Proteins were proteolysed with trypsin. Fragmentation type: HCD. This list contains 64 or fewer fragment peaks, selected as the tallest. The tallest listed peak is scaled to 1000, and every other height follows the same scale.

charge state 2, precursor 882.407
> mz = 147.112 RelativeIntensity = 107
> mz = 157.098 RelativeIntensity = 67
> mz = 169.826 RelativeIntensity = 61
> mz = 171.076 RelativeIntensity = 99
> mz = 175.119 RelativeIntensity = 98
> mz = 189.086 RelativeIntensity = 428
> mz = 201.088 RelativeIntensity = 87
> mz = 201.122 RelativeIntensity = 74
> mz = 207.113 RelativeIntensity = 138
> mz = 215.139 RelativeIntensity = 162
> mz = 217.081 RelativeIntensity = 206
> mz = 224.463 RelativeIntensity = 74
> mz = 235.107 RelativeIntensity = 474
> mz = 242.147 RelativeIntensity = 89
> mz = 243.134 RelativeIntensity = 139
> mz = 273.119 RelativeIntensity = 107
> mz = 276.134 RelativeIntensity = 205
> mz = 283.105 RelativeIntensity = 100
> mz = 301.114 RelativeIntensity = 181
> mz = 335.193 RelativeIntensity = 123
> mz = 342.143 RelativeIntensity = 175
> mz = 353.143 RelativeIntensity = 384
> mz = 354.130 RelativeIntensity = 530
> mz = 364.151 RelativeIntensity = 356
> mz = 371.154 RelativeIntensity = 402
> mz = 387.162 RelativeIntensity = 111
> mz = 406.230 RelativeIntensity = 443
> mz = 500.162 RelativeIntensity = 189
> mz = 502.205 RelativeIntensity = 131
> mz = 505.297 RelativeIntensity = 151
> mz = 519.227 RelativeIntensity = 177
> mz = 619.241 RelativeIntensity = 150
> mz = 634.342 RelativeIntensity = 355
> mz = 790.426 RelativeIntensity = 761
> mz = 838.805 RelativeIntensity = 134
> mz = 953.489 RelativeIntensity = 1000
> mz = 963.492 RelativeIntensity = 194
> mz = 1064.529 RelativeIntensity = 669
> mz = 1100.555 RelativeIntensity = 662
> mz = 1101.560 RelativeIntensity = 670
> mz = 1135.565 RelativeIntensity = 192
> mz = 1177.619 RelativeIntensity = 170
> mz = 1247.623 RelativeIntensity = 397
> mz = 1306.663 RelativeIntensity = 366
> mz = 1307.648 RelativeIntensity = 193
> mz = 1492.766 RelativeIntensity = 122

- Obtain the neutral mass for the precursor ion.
  1762.799 Da [(m/z − 1.00728) × 2].

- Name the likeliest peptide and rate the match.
  SEEGNFFYGVEVASTK
Confidence in the match: very high

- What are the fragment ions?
  y1 147.112, a2 189.086, b2 217.081, internal EGN-H2O 283.105, internal EGN 301.114, y3 335.193, y4 406.230, b5-NH3 500.162, y5 505.297, y6 634.342, y8 790.426, y9 953.489, y10 1100.555, y10 isotope 1101.560, y11 1247.623